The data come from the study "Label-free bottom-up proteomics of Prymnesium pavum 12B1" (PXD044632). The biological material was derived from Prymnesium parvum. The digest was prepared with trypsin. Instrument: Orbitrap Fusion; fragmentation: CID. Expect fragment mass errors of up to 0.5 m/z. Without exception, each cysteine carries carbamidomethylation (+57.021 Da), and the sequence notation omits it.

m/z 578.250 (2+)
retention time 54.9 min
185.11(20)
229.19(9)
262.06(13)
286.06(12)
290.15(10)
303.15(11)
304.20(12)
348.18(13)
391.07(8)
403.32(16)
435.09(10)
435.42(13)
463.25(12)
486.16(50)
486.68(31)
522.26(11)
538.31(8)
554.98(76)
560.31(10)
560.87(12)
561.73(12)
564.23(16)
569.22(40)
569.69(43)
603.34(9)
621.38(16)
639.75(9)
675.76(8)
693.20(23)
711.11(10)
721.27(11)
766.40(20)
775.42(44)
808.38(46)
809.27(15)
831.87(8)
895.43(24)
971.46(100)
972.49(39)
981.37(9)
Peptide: ALYDEEMER (99%)
Chemical formula: C48H74N12O19S
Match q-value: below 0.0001
Precursor neutral mass: 1154.485 Da
Fragment assignments: 304.20 = y2 | 435.09 = y3 | 564.23 = y4 | 693.20 = y5 | 808.38 = y6 | 971.46 = y7 | 486.16 = y7(2+) | 185.11 = b2 | 348.18 = b3 | 463.25 = b4 | 721.27 = b6 | 981.37 = b8 | 569.69 = precursor-H2O(2+) | 809.27 = y6 isotope | 972.49 = y7 isotope